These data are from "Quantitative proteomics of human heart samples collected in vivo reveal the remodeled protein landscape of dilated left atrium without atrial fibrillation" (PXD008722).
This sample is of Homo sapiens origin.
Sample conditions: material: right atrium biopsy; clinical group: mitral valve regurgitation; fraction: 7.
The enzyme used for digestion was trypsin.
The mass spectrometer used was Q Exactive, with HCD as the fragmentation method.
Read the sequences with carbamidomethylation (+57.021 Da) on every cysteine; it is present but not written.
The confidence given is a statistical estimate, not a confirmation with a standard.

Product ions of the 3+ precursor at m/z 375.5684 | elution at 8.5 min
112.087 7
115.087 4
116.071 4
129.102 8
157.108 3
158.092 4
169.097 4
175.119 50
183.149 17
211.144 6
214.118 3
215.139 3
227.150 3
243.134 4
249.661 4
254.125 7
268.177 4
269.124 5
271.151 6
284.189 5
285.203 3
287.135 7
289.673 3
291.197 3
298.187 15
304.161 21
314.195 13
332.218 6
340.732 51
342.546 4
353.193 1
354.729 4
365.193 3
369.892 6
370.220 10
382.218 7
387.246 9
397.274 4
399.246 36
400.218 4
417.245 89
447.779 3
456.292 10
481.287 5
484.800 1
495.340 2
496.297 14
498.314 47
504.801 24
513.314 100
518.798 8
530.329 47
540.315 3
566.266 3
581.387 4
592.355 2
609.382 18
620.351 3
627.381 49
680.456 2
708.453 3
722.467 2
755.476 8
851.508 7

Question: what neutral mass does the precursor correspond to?
Evaluating 3 × (m/z − 1.00728) gives 1123.683 Da.

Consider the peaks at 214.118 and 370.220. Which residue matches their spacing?
The gap amounts to 156.102; the matching residue is arginine (R) at residue mass 156.101.

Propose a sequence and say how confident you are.
VNRKPIIER
Certainty: almost certain

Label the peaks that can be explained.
[(513.314, "y8(2+)"), (417.245, "y3"), (175.119, "y1"), (627.381, "y5"), (498.314, "b4"), (530.329, "y4"), (399.246, "internal NRK"), (504.801, "y8-NH3(2+)"), (304.161, "y2"), (183.149, "internal PI-CO"), (298.187, "b5(2+)"), (496.297, "internal NRKP"), (314.195, "y5(2+)"), (370.220, "b3"), (456.292, "y7(2+)"), (755.476, "y6"), (287.135, "y2-NH3"), (112.087, "immonium R-NH3"), (271.151, "internal NR"), (211.144, "internal PI"), (369.892, "p-NH3(3+)"), (481.287, "b4-NH3"), (354.729, "b6(2+)"), (400.218, "y3-NH3"), (158.092, "y1-NH3"), (243.134, "internal IE"), (342.546, "y8(3+)"), (249.661, "b4(2+)"), (215.139, "internal IE-CO"), (708.453, "b6"), (157.108, "y1-H2O"), (285.203, "internal RK"), (289.673, "b5-NH3(2+)"), (447.779, "y7-NH3(2+)"), (214.118, "b2"), (680.456, "a6"), (495.340, "internal RKPI"), (353.193, "b3-NH3")]